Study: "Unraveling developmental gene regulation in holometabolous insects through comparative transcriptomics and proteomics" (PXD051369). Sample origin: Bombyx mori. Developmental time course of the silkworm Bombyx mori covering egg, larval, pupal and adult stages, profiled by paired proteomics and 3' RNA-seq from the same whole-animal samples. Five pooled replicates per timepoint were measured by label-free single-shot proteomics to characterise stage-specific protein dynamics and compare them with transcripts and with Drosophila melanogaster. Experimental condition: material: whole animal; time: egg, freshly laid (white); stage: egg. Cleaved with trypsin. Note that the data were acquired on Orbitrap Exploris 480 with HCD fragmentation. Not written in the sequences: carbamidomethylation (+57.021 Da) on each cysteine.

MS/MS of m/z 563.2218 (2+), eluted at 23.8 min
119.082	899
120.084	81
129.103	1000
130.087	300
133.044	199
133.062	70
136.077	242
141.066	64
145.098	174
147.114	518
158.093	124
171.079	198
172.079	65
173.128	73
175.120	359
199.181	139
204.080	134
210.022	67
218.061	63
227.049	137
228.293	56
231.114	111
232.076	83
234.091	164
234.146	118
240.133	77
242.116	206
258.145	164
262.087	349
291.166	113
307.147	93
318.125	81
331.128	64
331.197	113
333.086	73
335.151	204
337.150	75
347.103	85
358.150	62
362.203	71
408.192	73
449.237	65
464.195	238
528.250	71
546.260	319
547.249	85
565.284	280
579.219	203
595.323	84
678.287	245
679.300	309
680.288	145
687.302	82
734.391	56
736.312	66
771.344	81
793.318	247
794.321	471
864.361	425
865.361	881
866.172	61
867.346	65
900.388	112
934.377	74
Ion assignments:
mz,ion
133.044,imm. C(cam)
158.093,y1-NH3
175.120,y1
234.091,a2
262.087,b2
318.125,y2-NH3
335.151,y2
347.103,internal CAD
464.195,y3
579.219,y4
678.287,y5
793.318,y6
864.361,y7
Plausible peptides:
- TCADVDECR - high, 99%
Chemical formula: C41H68N14O19S2 | Theoretical neutral mass: 1124.4227 Da | Precursor error: +5.7 ppm | Intensity explained: 24% | Bonds covered: 7 of 8 | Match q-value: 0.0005